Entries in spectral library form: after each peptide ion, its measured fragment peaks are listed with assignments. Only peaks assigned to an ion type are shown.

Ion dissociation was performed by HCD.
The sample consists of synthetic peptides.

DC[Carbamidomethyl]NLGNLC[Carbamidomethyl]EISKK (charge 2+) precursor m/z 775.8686
BEGIN PEAKS
129.102 ... 31 [y1-H2O]
147.112 ... 17 [y1]
275.205 ... 15 [y2]
276.064 ... 45 [b2]
362.240 ... 26 [y3]
390.106 ... 40 [b3]
475.325 ... 10 [y4]
503.191 ... 16 [b4]
638.344 ... 35 [y11 2+]
718.354 ... 47 [y12 2+]
764.401 ... 25 [y6]
766.864 ... 68 [prec-H2O 2+]
767.367 ... 100 [prec-NH3 2+]
877.478 ... 13 [y7]
991.515 ... 17 [y8]
1048.548 ... 100 [y9]
1161.629 ... 24 [y10]
1275.660 ... 32 [y11]
END PEAKS
Confidence: 99%

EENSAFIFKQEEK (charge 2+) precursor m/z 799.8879
BEGIN PEAKS
129.101 ... 6 [y1-H2O]
147.112 ... 6 [y1]
231.096 ... 7 [a2]
241.081 ... 7 [b2-H2O]
258.144 ... 8 [y2-H2O]
259.091 ... 12 [b2]
276.153 ... 17 [y2]
355.123 ... 9 [b3-H2O]
373.134 ... 5 [b3]
442.158 ... 7 [b4-H2O]
460.165 ... 6 [b4]
513.192 ... 16 [b5-H2O]
515.250 ... 6 [y4-H2O]
531.207 ... 6 [b5]
533.258 ... 17 [y4]
613.817 ... 6 [y10 2+]
660.266 ... 6 [b6-H2O]
661.353 ... 14 [y5]
662.329 ... 7 [y11-NH3 2+]
670.847 ... 28 [y11 2+]
678.271 ... 7 [b6]
735.371 ... 15 [y12 2+]
773.351 ... 6 [b7-H2O]
790.401 ... 8 [y6-H2O]
790.883 ... 100 [prec-H2O 2+]
808.419 ... 37 [y6]
921.512 ... 30 [y7]
1068.573 ... 39 [y8]
1139.601 ... 15 [y9]
1226.630 ... 10 [y10]
1323.623 ... 11 [b11]
1340.670 ... 9 [y11]
1452.669 ... 6 [b12]
END PEAKS
Confidence: 99%

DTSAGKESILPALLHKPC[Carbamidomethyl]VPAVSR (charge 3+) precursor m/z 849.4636
BEGIN PEAKS
110.071 ... 14 [imm. H]
175.119 ... 5 [y1]
186.124 ... 7 [internal GK]
217.082 ... 4 [b2]
266.161 ... 18 [internal HK]
282.182 ... 5 [internal LPA]
286.104 ... 10 [b3-H2O]
304.113 ... 4 [b3]
357.137 ... 7 [b4-H2O]
507.282 ... 7 [y9 2+]
529.309 ... 5 [y5]
532.324 ... 4 [internal PALLH]
575.813 ... 7 [y10 2+]
660.419 ... 11 [internal PALLHK]
767.421 ... 5 [b15 2+]
772.940 ... 18 [y14 2+]
829.480 ... 8 [y15 2+]
831.468 ... 19 [b16 2+]
843.451 ... 4 [prec-H2O 3+]
885.461 ... 100 [y8]
886.033 ... 5 [y16 2+]
889.423 ... 5 [b9]
929.541 ... 13 [y17 2+]
985.543 ... 4 [y18-NH3 2+]
994.066 ... 15 [y18 2+]
1002.511 ... 10 [b10]
1013.556 ... 20 [y9]
1086.619 ... 10 [y20 2+]
1150.614 ... 14 [y10]
1263.697 ... 5 [y11]
1396.769 ... 5 [b14]
END PEAKS
Confidence: 99%

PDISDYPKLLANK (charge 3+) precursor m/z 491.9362
BEGIN PEAKS
129.102 ... 95 [y1-H2O]
130.086 ... 25 [y1-NH3]
136.076 ... 65 [imm. Y]
147.113 ... 25 [y1]
185.092 ... 40 [a2]
201.123 ... 100 [internal IS]
213.087 ... 91 [b2]
226.155 ... 53 [internal PK]
229.118 ... 26 [internal DI]
244.129 ... 13 [y2-NH3]
261.155 ... 23 [y2]
298.139 ... 8 [internal DIS-H2O]
316.149 ... 13 [internal DIS]
326.171 ... 14 [b3]
332.193 ... 23 [y3]
339.239 ... 12 [internal PKL]
392.259 ... 14 [y7 2+]
395.190 ... 9 [b4-H2O]
431.176 ... 9 [internal DISD]
445.277 ... 22 [y4]
452.327 ... 12 [internal PKLL]
510.216 ... 11 [b5-H2O]
523.362 ... 21 [internal PKLLA]
528.229 ... 27 [b5]
558.361 ... 28 [y5]
574.818 ... 9 [y10 2+]
663.302 ... 9 [a6]
686.459 ... 16 [y6]
691.291 ... 10 [b6]
766.488 ... 11 [y7-NH3]
783.510 ... 44 [y7]
946.576 ... 9 [y8]
1148.632 ... 12 [y10]
END PEAKS
Confidence: 99%

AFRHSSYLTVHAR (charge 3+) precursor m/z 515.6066
BEGIN PEAKS
120.081 ... 27 [imm. F]
136.075 ... 16 [imm. Y]
175.119 ... 19 [y1]
292.169 ... 13 [y5 2+]
334.667 ... 14 [b6-H2O 2+]
343.671 ... 16 [b6 2+]
348.711 ... 14 [y6 2+]
383.214 ... 38 [y3]
416.200 ... 24 [b7-H2O 2+]
425.204 ... 51 [b7 2+]
481.748 ... 41 [b8 2+]
482.280 ... 27 [y4]
509.604 ... 74 [prec-H2O 3+]
509.936 ... 82 [prec-NH3 3+]
523.265 ... 35 [b9-H2O 2+]
532.269 ... 21 [b9 2+]
572.797 ... 13 [b10-H2O 2+]
583.333 ... 100 [y5]
686.343 ... 16 [b6]
696.410 ... 30 [y6]
849.402 ... 29 [b7]
859.472 ... 14 [y7]
END PEAKS
Confidence: 99%